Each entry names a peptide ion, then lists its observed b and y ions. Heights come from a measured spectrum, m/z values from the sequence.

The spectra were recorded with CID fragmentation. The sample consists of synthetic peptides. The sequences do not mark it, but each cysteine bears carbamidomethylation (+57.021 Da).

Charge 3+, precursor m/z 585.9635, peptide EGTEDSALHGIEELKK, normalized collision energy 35
670.364 100 "y12 2+"
612.851 44 "y11 2+"
734.886 23 "y13 2+"
569.335 23 "y10 2+"
477.274 12 "y8 2+"
646.377 9 "y5"
785.410 9 "y14 2+"
533.816 8 "y9 2+"
408.745 6 "y7 2+"
805.389 4 "b15 2+"
517.334 2 "y4"
388.292 2 "y3"
813.920 2 "y15 2+"
816.483 2 "y7"
759.461 2 "y6"
323.692 1 "y5 2+"
259.171 1 "y4 2+"
555.757 1 "b11 2+"
380.234 1 "y6 2+"
953.541 1 "y8"
187.071 1 "b2"
470.704 1 "b9 2+"
417.162 1 "b4"
275.208 1 "y2"
288.119 1 "b3"
499.215 1 "b10 2+"
741.341 1 "b14 2+"
684.799 1 "b13 2+"
620.278 1 "b12 2+"
619.221 1 "b6"
803.342 1 "b8"
1066.625 1 "y9"
1481.675 1 "b14"
194.650 1 "y3 2+"
690.258 1 "b7"
940.401 1 "b9"
1110.506 1 "b11"

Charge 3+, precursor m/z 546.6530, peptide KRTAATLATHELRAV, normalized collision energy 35
362.709 100 "y6 2+"
458.309 98 "y4"
587.351 98 "y5"
724.410 84 "y6"
526.304 79 "b10 2+"
413.233 54 "y7 2+"
528.325 49 "b5"
825.458 47 "y7"
448.751 46 "y8 2+"
590.825 45 "b11 2+"
760.936 43 "b14 2+"
896.495 41 "y8"
725.418 41 "b13 2+"
591.336 38 "y11 2+"
813.494 33 "b8"
677.378 28 "y13 2+"
742.457 26 "b7"
505.293 26 "y9 2+"
647.367 21 "b12 2+"
407.251 19 "b8 2+"
914.542 19 "b9"
457.288 19 "b4"
457.775 19 "b9 2+"
345.224 18 "y3"
755.428 18 "y14 2+"
386.251 17 "b3"
629.373 14 "b6"
371.732 14 "b7 2+"
229.148 7 "b4 2+"
285.203 6 "b2"
189.123 3 "y2"
315.190 3 "b6 2+"
173.116 3 "y3 2+"
294.179 1 "y5 2+"
1009.579 1 "y9"
1110.627 1 "y10"
1051.601 1 "b10"
1252.701 1 "y12"
1181.664 1 "y11"

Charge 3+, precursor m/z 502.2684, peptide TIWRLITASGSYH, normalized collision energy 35
645.833 100 "y11 2+"
463.194 23 "y4"
478.290 22 "b8 2+"
550.226 20 "y5"
550.317 20 "b10 2+"
392.247 17 "b6 2+"
722.310 16 "y7"
521.806 15 "b9 2+"
215.139 10 "b2"
621.263 9 "y6"
474.743 7 "y9 2+"
442.771 6 "b7 2+"
783.488 5 "b6"
670.404 5 "b5"
361.659 5 "y7 2+"
675.364 4 "b12 2+"
593.833 3 "b11 2+"
156.077 3 "y1"
702.375 3 "y12 2+"
406.172 3 "y3"
311.135 2 "y6 2+"
418.201 2 "y8 2+"
335.705 2 "b5 2+"
884.535 2 "b7"
319.140 2 "y2"
557.319 1 "b4"
275.616 1 "y5 2+"
955.572 1 "b8"
401.218 1 "b3"
279.163 1 "b4 2+"
232.100 1 "y4 2+"
835.394 1 "y8"
948.479 1 "y9"
160.074 1 "y2 2+"

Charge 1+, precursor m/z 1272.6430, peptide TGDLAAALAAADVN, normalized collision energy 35
1140.589 100 "b13"
1041.521 44 "b12"
926.494 30 "b11"
855.457 25 "b10"
784.420 16 "b9"
713.383 8 "b8"
600.299 2 "b7"
673.352 1 "y7"
744.389 1 "y8"
529.262 1 "b6"
815.426 1 "y9"
999.547 1 "y11"
886.463 1 "y10"
560.267 1 "y6"
458.225 1 "b5"
1114.574 1 "y12"
489.230 1 "y5"
387.187 1 "b4"

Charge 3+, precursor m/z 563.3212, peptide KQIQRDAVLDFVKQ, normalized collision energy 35
771.444 100 "b13 2+"
707.396 95 "b12 2+"
780.431 55 "y13 2+"
657.862 37 "b11 2+"
584.328 36 "b10 2+"
521.308 34 "y4"
716.401 27 "y12 2+"
470.272 22 "b8 2+"
636.335 22 "y5"
526.814 21 "b9 2+"
749.419 20 "y6"
275.171 15 "y2"
385.219 13 "b6 2+"
939.537 8 "b8"
919.525 7 "y8"
420.738 6 "b7 2+"
460.266 6 "y8 2+"
375.213 5 "y6 2+"
1167.648 5 "b10"
659.859 5 "y11 2+"
374.240 4 "y3"
769.432 4 "b6"
1052.621 4 "b9"
848.488 4 "y7"
498.303 3 "b4"
595.830 3 "y10 2+"
1413.785 3 "b12"
840.469 3 "b7"
654.405 3 "b5"
257.161 3 "b2"
1314.716 2 "b11"
370.245 2 "b3"
1034.552 1 "y9"
261.158 1 "y4 2+"
318.671 1 "y5 2+"
1190.653 1 "y10"
1431.795 1 "y12"
1318.711 1 "y11"

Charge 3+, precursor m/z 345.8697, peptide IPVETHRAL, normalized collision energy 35
461.759 100 "y8 2+"
413.233 11 "y7 2+"
299.177 3 "y5 2+"
452.754 1 "b8 2+"
439.255 1 "b4"
211.144 1 "b2"
726.389 1 "y6"
363.698 1 "y6 2+"
359.240 1 "y3"
339.184 1 "b6 2+"
597.347 1 "y5"
496.299 1 "y4"
248.653 1 "y4 2+"
310.213 1 "b3"
132.102 1 "y1"
203.139 1 "y2"
417.235 1 "b7 2+"
540.303 1 "b5"
825.458 1 "y7"

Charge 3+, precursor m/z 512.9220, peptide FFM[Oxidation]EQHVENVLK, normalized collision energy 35
621.811 100 "y10 2+"
695.345 34 "y11 2+"
695.827 34 "b11 2+"
589.750 14 "b9 2+"
295.144 8 "b2"
602.351 5 "y5"
639.285 5 "b10 2+"
548.293 4 "y9 2+"
701.419 4 "y6"
483.772 4 "y8 2+"
418.673 3 "b6 2+"
419.743 3 "y7 2+"
571.222 2 "b4"
468.208 2 "b7 2+"
442.180 1 "b3"
473.308 1 "y4"
838.478 1 "y7"
260.197 1 "y2"
836.340 1 "b6"
699.281 1 "b5"
966.537 1 "y8"
1277.562 1 "b10"
1178.494 1 "b9"
359.265 1 "y3"
1095.579 1 "y9"
351.213 1 "y6 2+"
147.113 1 "y1"
532.729 1 "b8 2+"
1064.451 1 "b8"
301.679 1 "y5 2+"

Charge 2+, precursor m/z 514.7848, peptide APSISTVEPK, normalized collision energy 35
479.266 100 "y9 2+"
660.356 89 "y6"
860.472 65 "y8"
244.166 26 "y2"
785.404 22 "b8"
773.440 16 "y7"
573.324 15 "y5"
369.213 15 "b4"
169.097 10 "b2"
472.277 7 "y4"
256.129 7 "b3"
373.208 6 "y3"
456.245 6 "b5"
656.361 4 "b7"
430.740 4 "y8 2+"
957.525 2 "y9"
557.293 2 "b6"
882.457 1 "b9"
147.113 1 "y1"
387.224 1 "y7 2+"
330.682 1 "y6 2+"

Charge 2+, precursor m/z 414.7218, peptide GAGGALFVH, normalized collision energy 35
700.378 100 "y7"
515.298 94 "y4"
314.146 59 "b5"
402.214 59 "y3"
350.692 41 "y7 2+"
427.230 35 "b6"
586.335 24 "y5"
643.356 17 "y6"
129.066 14 "b2"
243.109 11 "b4"
255.145 10 "y2"
156.077 9 "y1"
186.087 8 "b3"
574.298 7 "b7"
386.211 5 "y8 2+"
673.367 5 "b8"
293.671 2 "y5 2+"
322.182 1 "y6 2+"
258.152 1 "y4 2+"
771.415 1 "y8"

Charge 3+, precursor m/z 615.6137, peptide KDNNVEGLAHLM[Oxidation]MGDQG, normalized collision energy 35
821.372 100 "b15 2+"
735.347 64 "b13 2+"
669.827 59 "b12 2+"
763.858 47 "b14 2+"
596.309 11 "b11 2+"
858.869 10 "y16 2+"
472.215 8 "b4"
507.187 8 "y5"
571.283 6 "b5"
885.401 5 "b16 2+"
573.258 5 "y11 2+"
700.326 4 "b6"
471.238 4 "b9 2+"
757.348 3 "b7"
801.356 3 "y15 2+"
435.719 3 "b8 2+"
244.129 3 "b2"
767.306 3 "y7"
204.098 2 "y2"
744.334 2 "y14 2+"
376.146 2 "y4"
358.172 2 "b3"
687.313 2 "y13 2+"
286.145 2 "b5 2+"
870.432 1 "b8"
654.222 1 "y6"
637.779 1 "y12 2+"
941.469 1 "b9"
975.402 1 "y9"
350.667 1 "b6 2+"
319.125 1 "y3"
904.365 1 "y8"
488.205 1 "y9 2+"
379.177 1 "b7 2+"
1088.486 1 "y10"
1078.528 1 "b10"
1274.550 1 "y12"
1145.508 1 "y11"

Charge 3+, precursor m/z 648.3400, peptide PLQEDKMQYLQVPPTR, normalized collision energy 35
470.272 100 "y4"
737.374 68 "b12 2+"
616.826 53 "y10 2+"
569.341 39 "y5"
623.810 38 "b10 2+"
697.399 37 "y6"
866.938 36 "y14 2+"
738.387 25 "y12 2+"
687.840 22 "b11 2+"
567.268 19 "b9 2+"
810.483 16 "y7"
583.272 16 "b5"
680.874 13 "y11 2+"
551.306 13 "y9 2+"
802.909 10 "y13 2+"
923.480 10 "y15 2+"
711.367 10 "b6"
468.245 9 "b4"
487.277 7 "y8 2+"
785.900 7 "b13 2+"
373.219 6 "y3"
842.408 6 "b7"
339.203 6 "b3"
970.466 4 "b8"
973.547 4 "y8"
884.951 4 "b15 2+"
349.203 3 "y6 2+"
356.187 3 "b6 2+"
235.640 3 "y4 2+"
285.174 3 "y5 2+"
1246.614 2 "b10"
1133.530 2 "b9"
211.144 2 "b2"
1473.741 2 "b12"
276.167 1 "y2"
1101.605 1 "y9"
187.113 1 "y3 2+"

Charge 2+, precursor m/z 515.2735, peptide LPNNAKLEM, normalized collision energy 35
458.731 100 "y8 2+"
819.403 12 "y7"
440.748 11 "b8 2+"
880.489 9 "b8"
751.446 7 "b7"
591.317 6 "y5"
638.362 6 "b6"
705.360 6 "y6"
916.456 5 "y8"
211.144 3 "b2"
439.230 2 "b4"
410.205 2 "y7 2+"
150.058 2 "y1"
392.185 2 "y3"
520.280 2 "y4"
279.101 2 "y2"
325.187 1 "b3"
376.227 1 "b7 2+"
353.184 1 "y6 2+"
319.685 1 "b6 2+"
296.162 1 "y5 2+"
510.267 1 "b5"

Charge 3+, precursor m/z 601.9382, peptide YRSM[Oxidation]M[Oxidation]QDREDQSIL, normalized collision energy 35
836.856 100 "b13 2+"
780.314 41 "b12 2+"
552.270 39 "y9 2+"
736.798 6 "b11 2+"
829.333 1 "b6"
245.186 1 "y2"
672.769 1 "b10 2+"
554.239 1 "b4"
550.734 1 "b8 2+"
332.218 1 "y3"
615.255 1 "b9 2+"
575.304 1 "y5"
472.684 1 "b7 2+"
488.241 1 "y8 2+"
460.277 1 "y4"
415.170 1 "b6 2+"
699.305 1 "y11 2+"
944.360 1 "b7"
704.346 1 "y6"
975.474 1 "y8"
860.447 1 "y7"
701.275 1 "b5"
320.172 1 "b2"
204.106 1 "b3 2+"

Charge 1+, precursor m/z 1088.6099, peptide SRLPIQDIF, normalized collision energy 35
810.447 100 "b7"
454.277 9 "b4"
923.531 8 "b8"
695.420 6 "b6"
567.361 5 "b5"
845.477 4 "y7"
522.256 3 "y4"
357.224 3 "b3"
732.393 3 "y6"
635.340 1 "y5"
1001.578 1 "y8"
394.197 1 "y3"